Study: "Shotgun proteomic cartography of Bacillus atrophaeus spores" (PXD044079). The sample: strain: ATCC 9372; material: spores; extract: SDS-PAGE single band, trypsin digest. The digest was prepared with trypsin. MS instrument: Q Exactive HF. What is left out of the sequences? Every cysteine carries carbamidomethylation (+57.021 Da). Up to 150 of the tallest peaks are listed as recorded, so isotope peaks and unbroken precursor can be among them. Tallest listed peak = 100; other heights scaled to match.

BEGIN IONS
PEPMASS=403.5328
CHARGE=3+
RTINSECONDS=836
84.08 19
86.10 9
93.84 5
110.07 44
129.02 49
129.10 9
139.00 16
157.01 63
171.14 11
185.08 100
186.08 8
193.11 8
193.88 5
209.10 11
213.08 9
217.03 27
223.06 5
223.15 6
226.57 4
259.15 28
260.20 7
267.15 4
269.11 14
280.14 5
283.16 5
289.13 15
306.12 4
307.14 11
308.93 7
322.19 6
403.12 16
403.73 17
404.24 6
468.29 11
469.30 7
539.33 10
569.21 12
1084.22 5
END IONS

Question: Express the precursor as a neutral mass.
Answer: Neutral mass: 1207.577 Da; formula: (m/z − 1.00728) × 3.

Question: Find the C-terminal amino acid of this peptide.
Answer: Lysine (K)

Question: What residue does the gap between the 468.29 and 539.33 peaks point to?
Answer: Spacing 71.04 -> alanine (A), residue mass 71.04.

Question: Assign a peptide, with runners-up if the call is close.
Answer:
1. HMEGNTAAHLK | 99%

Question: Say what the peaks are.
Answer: [(260.20, "y2"), (468.29, "y4"), (539.33, "y5"), (269.11, "b2"), (569.21, "b5"), (129.10, "y1-H2O"), (84.08, "imm. K-NH3"), (86.10, "imm. L/I"), (110.07, "imm. H"), (469.30, "y4 isotope")]

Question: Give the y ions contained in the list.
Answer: y2, y4 and y5.

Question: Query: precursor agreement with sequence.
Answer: Since the calculated m/z is 403.5329, the error works out to -0.2 ppm.

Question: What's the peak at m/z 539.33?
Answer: For m/z 539.33, the assignment is y5: the last 5 residues (AAHLK), charge 1+.

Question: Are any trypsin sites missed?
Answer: No missed sites.